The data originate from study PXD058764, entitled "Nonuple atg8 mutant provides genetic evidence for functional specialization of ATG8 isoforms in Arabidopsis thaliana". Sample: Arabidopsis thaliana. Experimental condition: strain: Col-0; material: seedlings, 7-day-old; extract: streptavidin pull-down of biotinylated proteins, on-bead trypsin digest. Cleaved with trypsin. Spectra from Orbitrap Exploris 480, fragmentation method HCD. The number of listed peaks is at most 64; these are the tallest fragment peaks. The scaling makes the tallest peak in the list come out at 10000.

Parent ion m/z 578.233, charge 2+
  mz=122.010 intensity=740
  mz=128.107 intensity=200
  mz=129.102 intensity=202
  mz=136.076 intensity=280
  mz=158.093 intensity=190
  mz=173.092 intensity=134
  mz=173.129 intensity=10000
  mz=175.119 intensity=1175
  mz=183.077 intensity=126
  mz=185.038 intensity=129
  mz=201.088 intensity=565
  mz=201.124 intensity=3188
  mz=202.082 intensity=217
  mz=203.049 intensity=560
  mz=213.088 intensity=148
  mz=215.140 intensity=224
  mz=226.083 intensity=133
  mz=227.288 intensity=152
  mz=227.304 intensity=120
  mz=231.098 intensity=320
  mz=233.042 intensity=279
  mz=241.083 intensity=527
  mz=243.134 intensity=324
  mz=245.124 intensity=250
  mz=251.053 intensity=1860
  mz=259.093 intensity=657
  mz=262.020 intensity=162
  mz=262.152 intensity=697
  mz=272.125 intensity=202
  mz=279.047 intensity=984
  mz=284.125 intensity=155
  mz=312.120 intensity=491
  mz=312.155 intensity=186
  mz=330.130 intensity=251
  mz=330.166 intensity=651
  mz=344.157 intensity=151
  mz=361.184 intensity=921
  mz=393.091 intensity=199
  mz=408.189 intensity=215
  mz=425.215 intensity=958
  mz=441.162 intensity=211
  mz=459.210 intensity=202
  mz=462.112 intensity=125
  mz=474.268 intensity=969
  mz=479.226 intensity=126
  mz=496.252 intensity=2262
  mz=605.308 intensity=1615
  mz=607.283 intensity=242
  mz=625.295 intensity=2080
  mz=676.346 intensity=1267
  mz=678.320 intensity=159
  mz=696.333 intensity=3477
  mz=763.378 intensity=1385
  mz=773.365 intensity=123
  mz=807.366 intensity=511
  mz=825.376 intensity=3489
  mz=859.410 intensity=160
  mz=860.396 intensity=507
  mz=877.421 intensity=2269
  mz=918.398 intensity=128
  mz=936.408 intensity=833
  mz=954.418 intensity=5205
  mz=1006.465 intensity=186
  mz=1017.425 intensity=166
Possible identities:
* C[Methylthio]ENSAMLGER (very strong)
Elemental formula: C43H74N14O17S3; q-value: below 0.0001; Precursor neutral mass: 1154.451 Da
Ions assigned: y1 +R at 175.119 | y3 +GE at 361.184 | y4 +L at 474.268 | y5 +M at 605.308 | y6 +A at 676.346 | y7 +S at 763.378 | y8 +N at 877.421 | y9 +E at 1006.465 | b2 +C[Methylthio]E at 279.047 | b3 +N at 393.091 | y1-NH3 at 158.093 | y3-NH3 at 344.157 | y6-NH3 2+ at 330.166 | y8-H2O at 859.410 | y8-NH3 at 860.396 | b4-H2O at 462.112 | a1 at 122.010 | a2 at 251.053